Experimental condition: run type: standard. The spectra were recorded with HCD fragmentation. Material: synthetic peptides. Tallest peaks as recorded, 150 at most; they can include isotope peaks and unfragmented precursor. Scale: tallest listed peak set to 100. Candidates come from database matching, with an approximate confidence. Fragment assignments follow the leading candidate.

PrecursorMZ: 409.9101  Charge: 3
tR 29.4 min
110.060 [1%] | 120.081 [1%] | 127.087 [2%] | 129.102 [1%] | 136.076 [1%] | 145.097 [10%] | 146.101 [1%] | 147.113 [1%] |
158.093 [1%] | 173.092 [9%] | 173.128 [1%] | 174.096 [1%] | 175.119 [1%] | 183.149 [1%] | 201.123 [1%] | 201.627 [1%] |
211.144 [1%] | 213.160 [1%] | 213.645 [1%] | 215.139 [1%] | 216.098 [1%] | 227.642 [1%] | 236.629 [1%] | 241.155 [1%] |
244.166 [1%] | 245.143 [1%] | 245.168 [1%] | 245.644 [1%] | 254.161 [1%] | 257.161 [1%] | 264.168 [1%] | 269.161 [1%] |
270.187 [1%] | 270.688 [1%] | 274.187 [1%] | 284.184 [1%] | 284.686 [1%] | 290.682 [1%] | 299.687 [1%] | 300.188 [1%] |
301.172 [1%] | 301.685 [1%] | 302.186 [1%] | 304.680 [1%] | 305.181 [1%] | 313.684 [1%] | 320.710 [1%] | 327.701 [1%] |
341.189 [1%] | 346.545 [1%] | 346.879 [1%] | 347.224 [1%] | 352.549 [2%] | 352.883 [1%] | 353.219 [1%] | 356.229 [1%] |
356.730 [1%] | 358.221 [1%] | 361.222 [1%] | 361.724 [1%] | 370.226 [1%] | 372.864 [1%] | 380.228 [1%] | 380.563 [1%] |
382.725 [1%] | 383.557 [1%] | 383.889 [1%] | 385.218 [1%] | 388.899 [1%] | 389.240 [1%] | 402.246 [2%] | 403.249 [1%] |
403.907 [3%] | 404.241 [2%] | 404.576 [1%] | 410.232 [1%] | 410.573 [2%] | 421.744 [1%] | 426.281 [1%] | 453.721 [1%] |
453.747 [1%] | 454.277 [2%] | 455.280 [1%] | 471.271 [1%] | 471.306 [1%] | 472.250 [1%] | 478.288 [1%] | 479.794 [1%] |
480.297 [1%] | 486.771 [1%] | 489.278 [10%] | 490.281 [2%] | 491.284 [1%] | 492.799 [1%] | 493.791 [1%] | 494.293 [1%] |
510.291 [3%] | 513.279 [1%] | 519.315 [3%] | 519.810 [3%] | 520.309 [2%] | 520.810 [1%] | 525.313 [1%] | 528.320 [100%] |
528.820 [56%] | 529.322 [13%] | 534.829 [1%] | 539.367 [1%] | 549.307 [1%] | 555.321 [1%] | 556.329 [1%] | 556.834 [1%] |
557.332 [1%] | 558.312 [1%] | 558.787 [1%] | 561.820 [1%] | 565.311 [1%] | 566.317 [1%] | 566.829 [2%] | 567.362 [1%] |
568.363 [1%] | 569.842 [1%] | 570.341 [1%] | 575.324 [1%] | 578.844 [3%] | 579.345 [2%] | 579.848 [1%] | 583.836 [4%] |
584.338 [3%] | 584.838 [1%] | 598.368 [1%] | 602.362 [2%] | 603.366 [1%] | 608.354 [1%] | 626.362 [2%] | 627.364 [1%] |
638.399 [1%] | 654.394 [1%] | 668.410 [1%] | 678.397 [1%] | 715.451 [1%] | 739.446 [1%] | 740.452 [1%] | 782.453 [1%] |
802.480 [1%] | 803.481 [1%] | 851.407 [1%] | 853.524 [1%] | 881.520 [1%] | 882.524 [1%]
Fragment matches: 175.119 -> y1 +R, 274.187 -> y2 +V, 402.246 -> y3 +Q, 489.278 -> y4 +S, 245.143 -> y4++, 602.362 -> y5 +L, 301.685 -> y5++, 715.451 -> y6 +L, 802.480 -> y7 +S, 479.794 -> y8++ +R, 528.320 -> y9++ +P, 352.549 -> y9+++, 578.844 -> y10++ +T, 173.092 -> b2 +AT, 513.279 -> b5 +PRS, 626.362 -> b6 +L, 313.684 -> b6++, 739.446 -> b7 +L, 370.226 -> b7++, 158.093 -> y1-NH3, 257.161 -> y2-NH3, 385.218 -> y3-NH3, 471.271 -> y4-H2O, 472.250 -> y4-NH3, 236.629 -> y4-NH3++, 519.315 -> y9-H2O++, 519.810 -> y9-NH3++, 569.842 -> y10-H2O++, 608.354 -> b6-H2O, 304.680 -> b6-H2O++, 361.222 -> b7-H2O++, 145.097 -> a2, 598.368 -> a6, 403.907 -> precursor-H2O+++, 173.128 -> int(SL-CO), 201.123 -> int(SL), 216.098 -> int(SQ), 254.161 -> int(PR), 454.277 -> int(PRSL), 567.362 -> int(PRSLL), 654.394 -> int(PRSLLS), 146.101 -> a2 iso1, 174.096 -> b2 iso1, 245.644 -> y4++ iso1, 302.186 -> y5++ iso1, 305.181 -> b6-H2O++ iso1, 352.883 -> y9+++ iso1, 353.219 -> y9+++ iso2, 361.724 -> b7-H2O++ iso1, 403.249 -> y3 iso1, 404.241 -> precursor-H2O+++ iso1, 404.576 -> precursor-H2O+++ iso2, 455.280 -> int(PRSL) iso1, 480.297 -> y8++ iso1, 490.281 -> y4 iso1, 491.284 -> y4 iso2, 520.309 -> y9-NH3++ iso1, 520.810 -> y9-NH3++ iso2, 528.820 -> y9++ iso1, 529.322 -> y9++ iso2, 568.363 -> int(PRSLL) iso1, 570.341 -> y10-H2O++ iso1, 579.345 -> y10++ iso1, 579.848 -> y10++ iso2, 603.366 -> y5 iso1, 627.364 -> b6 iso1, 740.452 -> b7 iso1, 803.481 -> y7 iso1
Best match: ATPRSLLSQVR (confidence 99%)
Modifications: none
Chemical formula: C52H94N18O16
Precursor mass error: -0.9 ppm